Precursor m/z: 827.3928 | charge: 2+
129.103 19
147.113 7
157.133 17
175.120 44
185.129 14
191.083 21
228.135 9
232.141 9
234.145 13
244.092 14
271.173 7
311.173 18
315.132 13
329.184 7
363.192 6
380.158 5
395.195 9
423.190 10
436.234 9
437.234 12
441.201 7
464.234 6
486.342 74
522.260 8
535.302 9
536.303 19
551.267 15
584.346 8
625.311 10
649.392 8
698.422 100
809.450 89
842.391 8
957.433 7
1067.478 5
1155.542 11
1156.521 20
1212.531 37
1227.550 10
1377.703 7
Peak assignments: 147.113 [y1 +K] | 234.145 [y2 +S] | 363.192 [y3 +E] | 464.234 [y4 +T] | 551.267 [y5 +S] | 842.391 [y7 +YQ] | 185.129 [b2 +AL] | 129.103 [y1-18] | 157.133 [a2]
Top hit: ALDQAAQNYQSTESK
Conf.: firm
Lower-ranked matches: none close
Modifications: none; Molecular formula: C68H108N20O28; Calculated mass: 1652.7642 Da; Matched intensity: 15%; Cleavages seen: 7 of 14; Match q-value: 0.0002; Protein: ESAT-6-like protein (esxA, A0ABY3YXD0); Species: Streptomyces rimosus; Residues the ladder does not order: A1-L2, D3-N8, Y9-Q10

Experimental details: In terms of species, the sample is from Streptomyces rimosus subsp. rimosus. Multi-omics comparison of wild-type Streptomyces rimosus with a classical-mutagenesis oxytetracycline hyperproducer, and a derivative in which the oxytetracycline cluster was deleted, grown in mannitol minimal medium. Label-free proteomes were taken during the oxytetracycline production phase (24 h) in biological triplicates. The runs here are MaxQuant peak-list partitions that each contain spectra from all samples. Sample details: material: cells. Enzyme: trypsin. Instrument for these spectra: Q Exactive HF. Peaks come from MaxQuant's processed lists, in which most multiply charged fragments are given as 1+.